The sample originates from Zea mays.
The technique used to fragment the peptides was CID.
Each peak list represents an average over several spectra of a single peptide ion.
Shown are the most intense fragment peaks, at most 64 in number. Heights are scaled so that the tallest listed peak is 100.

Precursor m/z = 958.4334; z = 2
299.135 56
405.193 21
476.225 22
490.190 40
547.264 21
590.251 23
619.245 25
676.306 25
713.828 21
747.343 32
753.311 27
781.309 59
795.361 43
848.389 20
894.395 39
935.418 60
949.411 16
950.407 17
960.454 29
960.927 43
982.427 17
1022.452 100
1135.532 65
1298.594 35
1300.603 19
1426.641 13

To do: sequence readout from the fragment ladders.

Converting the precursor at m/z 958.4334 (2+) to neutral mass gives 1914.852 Da.

From the C-terminus, the y series, with water plus one proton (19.018) as its origin:
y 405.193: +386.175 = a stretch that the mass alone does not identify
y 476.225: +71.032 = A
y 547.264: +71.039 = A
y 676.306: +129.042 = E
y 747.343: +71.037 = A
y 848.389: +101.046 = T
y 935.418: +87.029 = S
y 1022.452: +87.034 = S
y 1135.532: +113.080 = L/I
y 1298.594: +163.062 = Y
y 1426.641: +128.047 = Q
Between the last y ion and the whole peptide (MH+): 489.22 = a stretch that the mass alone does not identify

With a proton (1.007) as the starting point, the b ladder from the N-terminus reads:
b 490.190: +489.183 = a stretch that the mass alone does not identify
b 781.309: +291.119 = a gap that could be Q + Y
b 894.395: +113.086 = L/I

The steps fix <489.183>QYLSSTAEAA<386.175>, where a mass stands for residues that they leave open. I and L are not distinguished.

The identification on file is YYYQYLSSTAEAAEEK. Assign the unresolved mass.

489.183 Da is YYY, whose residues add up to 489.190.
386.175 Da is EEK, whose residues add up to 386.180.
Calculated mass 1914.852 Da; observed 1914.852 Da.

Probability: 0.99
Assigned peaks: 405.193: y3 +EEK | 476.225: y4 +A | 547.264: y5 +A | 676.306: y6 +E | 747.343: y7 +A | 848.389: y8 +T | 935.418: y9 +S | 1022.452: y10 +S | 1135.532: y11 +L | 1298.594: y12 +Y | 1426.641: y13 +Q | 713.828: y13^2 | 795.361: y14^2 +Y | 490.190: b3 +YYY | 781.309: b5 +QY | 894.395: b6 +L | 299.135: a2 | 753.311: a5 | 949.411: precursor-H2O^2